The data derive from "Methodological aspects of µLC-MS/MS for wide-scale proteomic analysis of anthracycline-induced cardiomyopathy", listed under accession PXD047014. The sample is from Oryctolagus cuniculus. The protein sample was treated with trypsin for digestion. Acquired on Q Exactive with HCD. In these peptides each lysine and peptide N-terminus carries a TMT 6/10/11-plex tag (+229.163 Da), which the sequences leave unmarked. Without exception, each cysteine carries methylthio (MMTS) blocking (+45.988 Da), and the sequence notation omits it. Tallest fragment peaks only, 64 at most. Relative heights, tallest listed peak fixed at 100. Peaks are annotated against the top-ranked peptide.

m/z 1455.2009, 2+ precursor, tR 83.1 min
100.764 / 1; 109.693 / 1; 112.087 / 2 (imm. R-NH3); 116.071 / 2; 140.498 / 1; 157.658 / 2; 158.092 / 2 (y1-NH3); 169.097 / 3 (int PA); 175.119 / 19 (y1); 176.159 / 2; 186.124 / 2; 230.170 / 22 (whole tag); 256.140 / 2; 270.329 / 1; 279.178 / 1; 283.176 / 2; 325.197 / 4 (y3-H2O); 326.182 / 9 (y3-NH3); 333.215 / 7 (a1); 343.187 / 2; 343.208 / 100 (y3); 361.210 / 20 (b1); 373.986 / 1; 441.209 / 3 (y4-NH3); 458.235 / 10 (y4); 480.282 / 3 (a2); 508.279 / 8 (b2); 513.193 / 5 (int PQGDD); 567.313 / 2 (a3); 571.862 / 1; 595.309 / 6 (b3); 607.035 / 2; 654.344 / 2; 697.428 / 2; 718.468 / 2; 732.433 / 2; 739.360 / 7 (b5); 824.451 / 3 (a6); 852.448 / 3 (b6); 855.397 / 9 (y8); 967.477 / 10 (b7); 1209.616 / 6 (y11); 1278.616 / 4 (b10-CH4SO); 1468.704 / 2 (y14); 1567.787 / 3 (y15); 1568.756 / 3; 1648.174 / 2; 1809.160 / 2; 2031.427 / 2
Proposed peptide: MFSSGIDLM(+15.99)DVGSDLLQPQGDDPAR - high
Molecular formula: C120[13C]4H198N31[15N]O44S2
Calculated mass: 2908.3786 Da
Error: +3.0 ppm
Protein: Heteroous nuclear ribonucleoprotein L (HNRNPL, G1U3I5)
Residues: 663-687
Neutral mass: 2908.387 Da
Order not shown by the fragments: S4-G5, L8-D10, G12-D14, L15-Q17, P18-D21, P23-A24